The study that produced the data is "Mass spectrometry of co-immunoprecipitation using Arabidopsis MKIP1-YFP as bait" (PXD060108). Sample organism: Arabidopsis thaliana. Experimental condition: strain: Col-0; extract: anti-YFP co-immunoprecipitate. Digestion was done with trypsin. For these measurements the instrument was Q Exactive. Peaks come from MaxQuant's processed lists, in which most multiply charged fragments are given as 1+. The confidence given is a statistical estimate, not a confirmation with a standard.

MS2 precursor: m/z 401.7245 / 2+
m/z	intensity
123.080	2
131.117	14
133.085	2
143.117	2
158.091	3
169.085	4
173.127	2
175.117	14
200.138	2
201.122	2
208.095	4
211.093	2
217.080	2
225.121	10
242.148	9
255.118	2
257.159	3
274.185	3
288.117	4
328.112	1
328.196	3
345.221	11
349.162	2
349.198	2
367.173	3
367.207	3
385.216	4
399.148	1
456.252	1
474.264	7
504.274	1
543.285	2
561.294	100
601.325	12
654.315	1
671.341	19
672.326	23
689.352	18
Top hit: LQSEAVR
How sure: 99%
Modifications: none; Formula: C33H59N11O12; Theoretical neutral mass: 801.4345 Da; Precursor mass error: -0.0 ppm; Share of listed intensity explained: 77%; Bond coverage: 6 of 6; Precursor neutral mass: 801.434 Da
Interpreted peaks: 175.117 y1 | 274.185 y2 | 345.221 y3 | 474.264 y4 | 561.294 y5 | 689.352 y6 | 242.148 b2 | 158.091 y1-NH3 | 257.159 y2-NH3 | 328.196 y3-NH3 | 456.252 y4-H2O | 543.285 y5-H2O | 671.341 y6-H2O | 672.326 y6-NH3 | 225.121 b2-NH3 | 217.080 internal SE | 288.117 internal SEA